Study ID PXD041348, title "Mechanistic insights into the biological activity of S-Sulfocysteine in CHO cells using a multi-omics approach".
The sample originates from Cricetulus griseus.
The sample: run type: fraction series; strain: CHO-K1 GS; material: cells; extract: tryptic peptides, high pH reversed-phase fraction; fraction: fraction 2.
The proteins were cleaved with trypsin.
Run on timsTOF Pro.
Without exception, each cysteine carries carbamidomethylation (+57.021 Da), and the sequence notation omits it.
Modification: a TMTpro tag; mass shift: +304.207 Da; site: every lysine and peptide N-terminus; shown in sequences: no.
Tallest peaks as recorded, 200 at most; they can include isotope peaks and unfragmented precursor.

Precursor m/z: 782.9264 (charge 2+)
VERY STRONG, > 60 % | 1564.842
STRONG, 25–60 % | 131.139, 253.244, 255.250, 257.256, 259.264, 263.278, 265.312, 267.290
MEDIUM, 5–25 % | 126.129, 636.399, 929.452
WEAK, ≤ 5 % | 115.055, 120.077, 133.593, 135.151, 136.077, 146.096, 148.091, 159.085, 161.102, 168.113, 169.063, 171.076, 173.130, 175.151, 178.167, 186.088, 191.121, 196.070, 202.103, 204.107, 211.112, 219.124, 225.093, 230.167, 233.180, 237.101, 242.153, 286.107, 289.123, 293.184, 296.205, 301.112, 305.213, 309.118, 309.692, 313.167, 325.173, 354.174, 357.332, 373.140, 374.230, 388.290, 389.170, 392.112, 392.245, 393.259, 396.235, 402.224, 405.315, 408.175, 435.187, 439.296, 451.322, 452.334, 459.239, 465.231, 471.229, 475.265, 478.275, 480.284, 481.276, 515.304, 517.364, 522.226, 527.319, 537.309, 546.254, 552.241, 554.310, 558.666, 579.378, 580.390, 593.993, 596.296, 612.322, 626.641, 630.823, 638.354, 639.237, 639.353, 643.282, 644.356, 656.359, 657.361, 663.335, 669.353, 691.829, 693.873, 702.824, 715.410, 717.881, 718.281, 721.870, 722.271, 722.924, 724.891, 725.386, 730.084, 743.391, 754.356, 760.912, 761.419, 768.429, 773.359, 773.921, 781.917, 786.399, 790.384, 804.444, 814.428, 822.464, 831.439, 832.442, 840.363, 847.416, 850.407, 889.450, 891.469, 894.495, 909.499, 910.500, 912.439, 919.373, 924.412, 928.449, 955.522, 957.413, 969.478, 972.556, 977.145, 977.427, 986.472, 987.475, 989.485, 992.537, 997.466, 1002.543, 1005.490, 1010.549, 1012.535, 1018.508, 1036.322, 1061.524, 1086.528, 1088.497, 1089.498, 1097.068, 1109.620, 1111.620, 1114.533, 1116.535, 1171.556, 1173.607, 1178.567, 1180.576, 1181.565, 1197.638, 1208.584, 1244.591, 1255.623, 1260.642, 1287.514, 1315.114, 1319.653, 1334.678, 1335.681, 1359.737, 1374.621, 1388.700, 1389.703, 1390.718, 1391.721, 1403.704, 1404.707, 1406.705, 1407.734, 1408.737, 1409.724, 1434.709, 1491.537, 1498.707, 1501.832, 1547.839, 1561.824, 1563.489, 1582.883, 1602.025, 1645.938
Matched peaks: 451.322 = y1 | 579.378 = y2 | 636.399 = y3 | 822.464 = y5 | 909.499 = y6 | 1010.549 = y7 | 1173.607 = y8 | 392.245 = b1 | 656.359 = b3 | 743.391 = b4 | 814.428 = b5 | 929.452 = b6 | 986.472 = b7 | 1114.533 = b8 | 804.444 = y5-H2O | 992.537 = y7-H2O | 537.309 = b2-H2O | 638.354 = b3-H2O | 725.386 = b4-H2O | 527.319 = a2 | 773.921 = precursor-H2O++ | 1564.842 = precursor | 136.077 = Imm-Y | 305.213 = cleaved tag | 126.129 = reporter ion | 131.139 = reporter ion | 135.151 = reporter ion | 657.361 = b3 isotope | 987.475 = b7 isotope
Sequences that fit:
* SYTSADGQK (strong, 85%)
Elemental formula: C55[13C]14H111N13[15N]4O23; Calculated mass: 1563.8390 Da; Bond coverage: 8 of 8; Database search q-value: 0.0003; From protein: 7-dehydrocholesterol reductase (Dhcr7, A0A9J7JLT9); Species: Cricetulus griseus; Cleavage: one end was not made by the enzyme; Order taken from the database: none